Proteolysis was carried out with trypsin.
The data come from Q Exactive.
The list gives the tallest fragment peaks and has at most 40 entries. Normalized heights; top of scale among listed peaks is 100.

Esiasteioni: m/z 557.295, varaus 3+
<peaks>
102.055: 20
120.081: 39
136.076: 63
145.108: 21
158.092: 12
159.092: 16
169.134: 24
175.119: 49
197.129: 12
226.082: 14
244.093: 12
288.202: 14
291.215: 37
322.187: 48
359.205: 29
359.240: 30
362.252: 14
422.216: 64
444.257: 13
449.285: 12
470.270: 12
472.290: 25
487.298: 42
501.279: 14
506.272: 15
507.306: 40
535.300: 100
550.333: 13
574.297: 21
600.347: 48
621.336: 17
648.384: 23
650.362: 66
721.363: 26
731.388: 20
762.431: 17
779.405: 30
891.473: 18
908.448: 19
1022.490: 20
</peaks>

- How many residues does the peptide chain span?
  Peptide length = 12 residues.

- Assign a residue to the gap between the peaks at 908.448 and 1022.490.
  They sit 114.042 apart, and that matches asparagine (N) (residue mass 114.043).

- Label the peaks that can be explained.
  175.119 y1, 288.202 y2, 359.240 y3, 487.298 y4, 650.362 y5, 779.405 y6, 908.448 y7, 1022.490 y8, 422.216 b2, 535.300 b3, 648.384 b4, 762.431 b5, 891.473 b6, 158.092 y1-NH3, 470.270 y4-NH3, 507.306 a3, 226.082 int(NE-H2O), 244.093 int(NE), 102.055 immonium E, 136.076 immonium Y, 145.108 whole tag

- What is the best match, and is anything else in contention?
  [iTRAQ4plex]-YNLLNEEYQALR
Posterior probability: 0.99

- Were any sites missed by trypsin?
  No missed sites.

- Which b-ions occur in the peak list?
  b2, b3, b4, b5 and b6.